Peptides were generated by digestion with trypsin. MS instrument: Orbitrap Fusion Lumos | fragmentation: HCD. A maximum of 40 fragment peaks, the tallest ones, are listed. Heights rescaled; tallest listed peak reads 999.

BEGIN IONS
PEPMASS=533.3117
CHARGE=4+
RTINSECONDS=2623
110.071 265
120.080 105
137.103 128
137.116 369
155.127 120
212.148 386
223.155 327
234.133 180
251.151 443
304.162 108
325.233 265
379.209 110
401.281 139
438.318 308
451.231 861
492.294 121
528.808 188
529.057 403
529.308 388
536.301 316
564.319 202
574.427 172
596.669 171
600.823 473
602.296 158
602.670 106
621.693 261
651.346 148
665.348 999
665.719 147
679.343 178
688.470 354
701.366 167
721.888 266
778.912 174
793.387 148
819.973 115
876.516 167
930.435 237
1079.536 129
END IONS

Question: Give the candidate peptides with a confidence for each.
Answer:
  HLQLAIR[+10.0083]NDEELNK[+8.0142]LLGK[+8.0142]	99%

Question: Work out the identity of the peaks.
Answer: 110.071 imm. H, 137.116 y1-H2O, 155.127 y1, 212.148 y2, 223.155 a2, 251.151 b2, 325.233 y3, 379.209 b3, 401.281 y7^2, 438.318 y4, 492.294 b4, 528.808 parent-H2O^4, 529.057 parent-NH3^4, 529.308 parent-NH3^4 isotope, 536.301 b9^2, 574.427 y5, 600.823 b10^2, 602.670 b15^3, 665.348 b11^2, 688.470 y6, 721.888 b12^2, 778.912 b13^2, 819.973 y14^2, 876.516 y15^2

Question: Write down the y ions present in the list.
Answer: y1, y2, y3, y4, y5, y6, y7, y14 and y15.

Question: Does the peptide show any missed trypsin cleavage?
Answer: Missed cleavages: none.